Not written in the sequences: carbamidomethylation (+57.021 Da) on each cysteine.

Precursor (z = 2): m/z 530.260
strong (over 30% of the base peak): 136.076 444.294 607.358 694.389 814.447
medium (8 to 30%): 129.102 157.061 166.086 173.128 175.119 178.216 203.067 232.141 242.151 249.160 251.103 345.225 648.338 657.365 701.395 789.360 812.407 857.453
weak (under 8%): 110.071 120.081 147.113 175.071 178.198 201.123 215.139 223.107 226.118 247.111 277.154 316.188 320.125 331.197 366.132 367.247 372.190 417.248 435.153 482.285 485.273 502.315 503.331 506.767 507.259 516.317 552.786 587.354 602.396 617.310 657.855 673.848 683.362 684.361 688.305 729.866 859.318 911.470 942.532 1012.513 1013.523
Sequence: SDYSYVLGR [0.99]
Elemental formula: C47H70N12O16; Matched intensity: 47%; Protein: Complement C3 (LOC714514, A0A1D5QCC0); Organism: Macaca mulatta; Observed mass: 1058.505 Da; Residues whose order the peaks leave open: S1-D2
Peak annotations: [(136.076, "imm(Y)"), (175.071, "a2"), (175.119, "y1"), (203.067, "b2"), (223.107, "int(YS-CO)"), (232.141, "y2"), (251.103, "int(YS)"), (345.225, "y3"), (366.132, "b3"), (435.153, "b4-H2O"), (444.294, "y4"), (607.358, "y5"), (694.389, "y6"), (857.453, "y7")]
Probably mixed in: MRPSTDTITVTVENSHGLR, charge 4, m/z 529.27; its peaks: y4 482.285, y6 683.362, b6 688.305, b7 789.360, y7 812.407, y8 911.470, y9 1012.513

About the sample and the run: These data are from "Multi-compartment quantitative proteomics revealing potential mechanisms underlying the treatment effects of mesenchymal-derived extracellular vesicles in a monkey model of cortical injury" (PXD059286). The biological material was derived from Macaca mulatta. Experimental condition: material: depleted plasma; health: cortical injury of primary motor cortex; time: 14 days after injury (before second infusion). Digest: trypsin. For these measurements the instrument was Orbitrap Fusion Lumos and fragmentation was done by HCD.